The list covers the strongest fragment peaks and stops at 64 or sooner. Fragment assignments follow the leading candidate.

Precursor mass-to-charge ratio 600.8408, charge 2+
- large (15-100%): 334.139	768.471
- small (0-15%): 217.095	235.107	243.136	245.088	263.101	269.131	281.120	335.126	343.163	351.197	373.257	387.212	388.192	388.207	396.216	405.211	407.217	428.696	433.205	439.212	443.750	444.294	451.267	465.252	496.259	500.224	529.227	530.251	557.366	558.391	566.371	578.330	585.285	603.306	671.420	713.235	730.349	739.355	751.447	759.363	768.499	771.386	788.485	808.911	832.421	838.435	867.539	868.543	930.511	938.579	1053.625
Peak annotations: 373.257 = y3 +VVR, 444.294 = y4 +A, 557.366 = y5 +I, 671.420 = y6 +N, 768.471 = y7 +P, 867.539 = y8 +V, 938.579 = y9 +A, 1053.625 = y10 +D, 263.101 = b2 +FD, 334.139 = b3 +A, 433.205 = b4 +V, 530.251 = b5 +P, 751.447 = y7-NH3, 245.088 = b2-H2O, 235.107 = a2, 405.211 = a4, 868.543 = y8 iso1
Potential peptides:
1. FDAVPNIAVVR: 99%
Formula: C55H89N15O15
Calculated monoisotopic mass: 1199.6663 Da
Precursor error: +0.7 ppm
Bonds covered: 8 of 10
Protein match: PhoH-like protein (CCNA_02727, A0A0H3C9V0)
Position in protein: 233-243
Neutral mass: 1199.667 Da
Residues the ladder does not order: V9-R11

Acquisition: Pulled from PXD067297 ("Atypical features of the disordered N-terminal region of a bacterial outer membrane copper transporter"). Taxonomy: Caulobacter vibrioides NA1000. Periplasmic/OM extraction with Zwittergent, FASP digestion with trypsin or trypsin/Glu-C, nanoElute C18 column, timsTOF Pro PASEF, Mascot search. The sample: strain: NA1000; medium: PYE. enzyme=trypsin. Mass spectrometer used: timsTOF Pro.